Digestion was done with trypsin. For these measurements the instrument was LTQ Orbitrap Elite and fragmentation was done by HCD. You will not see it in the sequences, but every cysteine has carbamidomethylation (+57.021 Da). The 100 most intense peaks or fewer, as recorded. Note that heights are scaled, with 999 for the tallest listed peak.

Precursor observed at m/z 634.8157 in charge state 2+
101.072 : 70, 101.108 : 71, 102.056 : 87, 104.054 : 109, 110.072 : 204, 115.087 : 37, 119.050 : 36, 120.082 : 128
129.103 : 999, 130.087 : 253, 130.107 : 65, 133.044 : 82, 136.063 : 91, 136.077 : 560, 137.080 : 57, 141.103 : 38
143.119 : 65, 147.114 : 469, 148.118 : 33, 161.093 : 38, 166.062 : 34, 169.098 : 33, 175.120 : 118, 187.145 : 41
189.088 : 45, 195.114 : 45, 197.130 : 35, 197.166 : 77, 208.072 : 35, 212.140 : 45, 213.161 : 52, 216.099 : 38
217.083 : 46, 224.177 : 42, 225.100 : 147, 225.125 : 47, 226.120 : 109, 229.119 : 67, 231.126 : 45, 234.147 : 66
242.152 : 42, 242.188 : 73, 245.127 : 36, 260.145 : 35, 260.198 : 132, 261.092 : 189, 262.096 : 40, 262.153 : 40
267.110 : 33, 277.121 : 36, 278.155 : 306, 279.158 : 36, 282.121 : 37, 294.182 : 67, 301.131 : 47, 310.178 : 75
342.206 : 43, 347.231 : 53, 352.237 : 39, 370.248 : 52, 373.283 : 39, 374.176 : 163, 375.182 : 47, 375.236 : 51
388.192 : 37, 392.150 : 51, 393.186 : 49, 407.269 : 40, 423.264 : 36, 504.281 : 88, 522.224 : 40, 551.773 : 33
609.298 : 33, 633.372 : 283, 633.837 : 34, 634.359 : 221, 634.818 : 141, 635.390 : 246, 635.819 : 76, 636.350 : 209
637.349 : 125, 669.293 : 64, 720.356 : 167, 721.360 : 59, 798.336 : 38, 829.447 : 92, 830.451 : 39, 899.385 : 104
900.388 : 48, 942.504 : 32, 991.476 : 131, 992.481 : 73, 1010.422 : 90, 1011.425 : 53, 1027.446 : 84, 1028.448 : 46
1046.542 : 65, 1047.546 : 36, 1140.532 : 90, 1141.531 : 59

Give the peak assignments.
y_1 147.11 | y_2 278.16 | y_3 393.19 | y_4 522.22 | y_5 669.29 | y_6 798.34 | y_7 899.39 | y_8 1027.45 | y_9 1140.53 | b_2 242.19 | b_3 370.25 | b_8 991.48 | y_1-H2O 129.10 | y_1-NH3 130.09 | y_2-H2O 260.15 | y_8-NH3 1010.42 | b_2-H2O 224.18 | b_3-H2O 352.24 | a_1 101.11 | precursor++ 634.82 | int FED 392.15 | imm(Q) 101.07 | imm(E) 102.06 | imm(M) 104.05 | imm(F) 120.08 | y_1-H2O iso1 130.11 | y_1 iso1 148.12 | y_2 iso1 279.16 | y_7 iso1 900.39 | b_8 iso1 992.48 | y_8-NH3 iso1 1011.43 | y_8 iso1 1028.45 | y_9 iso1 1141.53

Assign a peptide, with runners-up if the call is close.
- KLQTEFEDMK (0.99)

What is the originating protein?
J domain-containing protein (CAALFM_C405810WA, Q5A441), residues 245 to 254.